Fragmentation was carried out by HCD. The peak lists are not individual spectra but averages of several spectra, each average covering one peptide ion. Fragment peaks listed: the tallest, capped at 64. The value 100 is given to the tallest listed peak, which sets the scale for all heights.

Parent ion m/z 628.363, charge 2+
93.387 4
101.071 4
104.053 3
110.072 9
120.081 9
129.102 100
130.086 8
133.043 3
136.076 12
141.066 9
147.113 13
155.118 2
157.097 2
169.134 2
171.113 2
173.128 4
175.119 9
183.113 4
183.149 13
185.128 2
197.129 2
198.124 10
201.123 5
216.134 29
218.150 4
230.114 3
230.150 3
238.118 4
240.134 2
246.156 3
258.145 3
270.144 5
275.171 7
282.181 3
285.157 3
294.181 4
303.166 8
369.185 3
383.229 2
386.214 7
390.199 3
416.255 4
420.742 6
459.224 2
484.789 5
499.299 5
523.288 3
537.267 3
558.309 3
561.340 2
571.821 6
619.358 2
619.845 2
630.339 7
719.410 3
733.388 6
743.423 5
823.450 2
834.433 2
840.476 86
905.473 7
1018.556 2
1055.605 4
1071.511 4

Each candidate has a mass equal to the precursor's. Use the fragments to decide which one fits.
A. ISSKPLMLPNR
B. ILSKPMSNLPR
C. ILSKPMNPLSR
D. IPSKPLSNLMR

Select A (ISSKPLMLPNR). Matched fragment ions of the b and y series: 12 for A, 3 for B, 2 for C and 4 for D.

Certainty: very high
Identified fragments:
imm M	104.053
a(2)	173.128
y(1)	175.119
b(2)-H2O	183.113
b(2)	201.123
b(3)-H2O	270.144
SSK-H2O internal	285.157
SSK internal	303.166
y(3)-NH3	369.185
y(3)	386.214
b(4)	416.255
y(7)++	420.742
y(8)++	484.789
y(4)	499.299
y(10)++	571.821
precursor-H2O++	619.358
precursor-NH3++	619.845
y(5)	630.339
y(6)	743.423
y(7)-NH3	823.450
y(7)	840.476
y(9)	1055.605